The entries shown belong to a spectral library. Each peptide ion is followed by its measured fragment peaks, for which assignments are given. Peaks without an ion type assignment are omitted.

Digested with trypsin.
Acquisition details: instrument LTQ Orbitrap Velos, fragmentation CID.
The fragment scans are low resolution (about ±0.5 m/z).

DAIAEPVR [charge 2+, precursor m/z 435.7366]
175.14 | 48 [y(1)] / 187.05 | 101 [b(2)] / 272.15 | 98 [a(3)] / 286.14 | 51 [y(5)++] / 300.13 | 404 [b(3)] / 342.59 | 333 [y(6)++] /
371.21 | 314 [y(3) or b(4)] / 426.95 | 647 [precursor-H2O++] / 500.28 | 319 [y(4)] / 571.33 | 999 [y(5)] / 572.37 | 135 [y(5) isotope] / 684.47 | 212 [y(6)]
Est. probability: 95%

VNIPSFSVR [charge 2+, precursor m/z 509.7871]
197.08 | 27 [b(2)-NH3] / 214.02 | 251 [b(2)] / 299.17 | 33 [a(3)] / 327.16 | 243 [b(3)] / 403.32 | 94 [y(7)++] / 491.20 | 164 [y(4)-NH3] /
494.31 | 22 [b(5)-NH3] / 595.35 | 20 [y(5)] / 692.40 | 999 [y(6)] / 693.44 | 243 [y(6) isotope] / 805.51 | 118 [y(7)] / 806.58 | 41 [y(7) isotope]
Est. probability: 95%